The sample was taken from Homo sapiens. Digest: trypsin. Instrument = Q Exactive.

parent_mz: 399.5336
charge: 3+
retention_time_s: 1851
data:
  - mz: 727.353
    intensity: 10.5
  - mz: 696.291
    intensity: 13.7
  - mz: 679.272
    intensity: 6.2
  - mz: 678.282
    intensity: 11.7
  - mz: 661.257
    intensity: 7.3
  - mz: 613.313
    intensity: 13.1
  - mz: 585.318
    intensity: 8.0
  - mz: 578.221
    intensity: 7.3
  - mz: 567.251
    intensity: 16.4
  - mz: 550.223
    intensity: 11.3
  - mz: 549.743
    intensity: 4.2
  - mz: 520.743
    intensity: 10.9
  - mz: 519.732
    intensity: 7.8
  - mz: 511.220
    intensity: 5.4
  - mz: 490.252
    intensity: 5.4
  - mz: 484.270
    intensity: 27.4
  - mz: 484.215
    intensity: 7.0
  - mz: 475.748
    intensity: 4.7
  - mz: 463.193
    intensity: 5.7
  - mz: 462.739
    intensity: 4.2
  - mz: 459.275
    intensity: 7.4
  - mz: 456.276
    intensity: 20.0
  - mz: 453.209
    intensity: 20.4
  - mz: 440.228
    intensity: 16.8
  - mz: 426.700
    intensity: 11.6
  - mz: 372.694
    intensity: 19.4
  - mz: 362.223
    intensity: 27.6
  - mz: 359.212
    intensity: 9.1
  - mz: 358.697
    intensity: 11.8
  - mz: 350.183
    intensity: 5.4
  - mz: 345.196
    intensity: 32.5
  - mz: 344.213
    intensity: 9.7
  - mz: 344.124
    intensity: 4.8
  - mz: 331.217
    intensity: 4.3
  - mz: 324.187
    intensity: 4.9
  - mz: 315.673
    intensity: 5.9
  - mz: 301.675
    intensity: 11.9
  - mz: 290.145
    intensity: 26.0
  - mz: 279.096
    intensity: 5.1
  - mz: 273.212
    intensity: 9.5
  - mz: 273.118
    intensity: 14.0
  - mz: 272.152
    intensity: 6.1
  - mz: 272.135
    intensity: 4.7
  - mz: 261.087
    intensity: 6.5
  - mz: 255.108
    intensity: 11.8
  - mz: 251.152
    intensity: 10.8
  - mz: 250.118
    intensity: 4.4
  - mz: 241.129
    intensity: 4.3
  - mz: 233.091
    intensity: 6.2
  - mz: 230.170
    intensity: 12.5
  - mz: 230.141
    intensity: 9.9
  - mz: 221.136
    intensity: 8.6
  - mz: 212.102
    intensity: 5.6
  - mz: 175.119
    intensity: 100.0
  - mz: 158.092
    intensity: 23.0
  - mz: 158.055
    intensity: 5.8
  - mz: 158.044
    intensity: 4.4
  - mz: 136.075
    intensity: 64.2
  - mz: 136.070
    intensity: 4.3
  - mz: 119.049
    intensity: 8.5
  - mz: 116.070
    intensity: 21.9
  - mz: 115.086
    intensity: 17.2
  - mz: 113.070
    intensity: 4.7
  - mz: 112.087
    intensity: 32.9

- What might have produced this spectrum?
  (tmt)-DRENYDR, 99%

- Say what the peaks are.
  y1+ 175.12, Imm-Y 136.08, Imm-R-NH3 112.09, b1+ 345.20, b2-NH3+ 484.27, y2+ 290.15, y1-NH3+ 158.09, y3+ 453.21, b4++ 372.69, y4+ 567.25, y2-NH3+ 273.12, y5+ 696.29, b3-NH3+ 613.31, whole tag 230.17, y5-H2O+ 678.28, y6++ 426.70, y4-NH3+ 550.22, b2++ 251.15, b4-NH3+ 727.35, y5-NH3+ 679.27, b3++ 315.67, internal-YD 279.10, y2-H2O+ 272.14

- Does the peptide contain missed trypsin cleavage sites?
  Missed cleavages: 1; C-terminal to R2.